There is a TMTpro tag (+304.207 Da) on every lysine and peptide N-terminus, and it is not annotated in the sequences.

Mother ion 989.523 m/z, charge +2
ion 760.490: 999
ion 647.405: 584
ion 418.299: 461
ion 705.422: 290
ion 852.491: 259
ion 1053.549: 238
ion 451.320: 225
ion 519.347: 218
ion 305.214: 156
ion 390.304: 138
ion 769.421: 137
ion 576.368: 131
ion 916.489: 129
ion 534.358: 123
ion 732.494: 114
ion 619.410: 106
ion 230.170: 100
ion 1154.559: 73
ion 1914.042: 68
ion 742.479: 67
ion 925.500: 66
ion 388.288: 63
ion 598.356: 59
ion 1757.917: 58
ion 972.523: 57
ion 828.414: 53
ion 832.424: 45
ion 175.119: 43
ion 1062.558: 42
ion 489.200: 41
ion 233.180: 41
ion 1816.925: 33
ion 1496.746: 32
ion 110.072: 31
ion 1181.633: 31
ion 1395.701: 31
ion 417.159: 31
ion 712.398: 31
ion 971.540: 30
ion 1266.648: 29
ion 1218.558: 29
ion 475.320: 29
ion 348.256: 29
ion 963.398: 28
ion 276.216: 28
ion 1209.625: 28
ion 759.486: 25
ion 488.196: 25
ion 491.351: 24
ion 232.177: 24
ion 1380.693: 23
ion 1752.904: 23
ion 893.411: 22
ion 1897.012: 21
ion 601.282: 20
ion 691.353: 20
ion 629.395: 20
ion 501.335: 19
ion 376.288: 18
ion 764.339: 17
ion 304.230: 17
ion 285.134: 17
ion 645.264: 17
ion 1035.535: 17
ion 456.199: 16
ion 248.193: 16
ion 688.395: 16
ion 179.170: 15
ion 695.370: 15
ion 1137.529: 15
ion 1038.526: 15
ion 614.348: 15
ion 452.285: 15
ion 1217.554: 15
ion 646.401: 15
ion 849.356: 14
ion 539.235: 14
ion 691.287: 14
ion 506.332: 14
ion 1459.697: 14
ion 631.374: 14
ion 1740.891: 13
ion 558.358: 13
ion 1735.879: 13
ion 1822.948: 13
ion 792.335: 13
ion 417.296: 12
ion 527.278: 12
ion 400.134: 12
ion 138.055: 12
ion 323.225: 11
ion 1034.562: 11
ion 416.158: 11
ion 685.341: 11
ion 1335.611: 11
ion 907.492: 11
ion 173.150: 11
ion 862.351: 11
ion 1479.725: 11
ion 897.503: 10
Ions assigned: y1 at 451.320, y2 at 598.356, y3 at 712.398, y4 at 769.421, y10 at 1459.697, b1 at 418.299, b2 at 519.347, b3 at 576.368, b4 at 647.405, b8 at 1209.625, b9 at 1266.648, b10 at 1380.693, y2-CH4SO at 534.358, y3-NH3 at 695.370, y4-CH4SO at 705.422, y10-CH4SO at 1395.701, y11-CH4SO at 1496.746, b2-H2O at 501.335, b3-H2O at 558.358, b4-H2O at 629.395, a1 at 390.304, a2 at 491.351, a4 at 619.410, a8 at 1181.633, imm. H at 110.072, tag ion at 305.214
ID: LTGAVM[Dioxidation]HYGNM[Oxidation]K
How sure: 0.90
Mods: dioxidation on M6 and oxidation on M11 | Elemental formula: C73[13C]14H142N18[15N]4O25S2 | Bonds covered: 8 of 11 | Measured neutral mass: 1977.031 Da

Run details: Sample origin: Homo sapiens. Heart tissue reduced/alkylated (TCEP, chloroacetamide), SP3 Lys-C/trypsin digestion, TiO2 then Fe-NTA phosphopeptide enrichment, TMTpro labelling, high-pH reversed-phase fractionation into 12 fractions, nanoLC C18 on Q Exactive HF-X, DDA top15 HCD. Digestion: trypsin. Note that the instrument was Q Exactive HF-X. Multiply charged fragments may be listed at their singly charged m/z, since the data were charge-deconvoluted.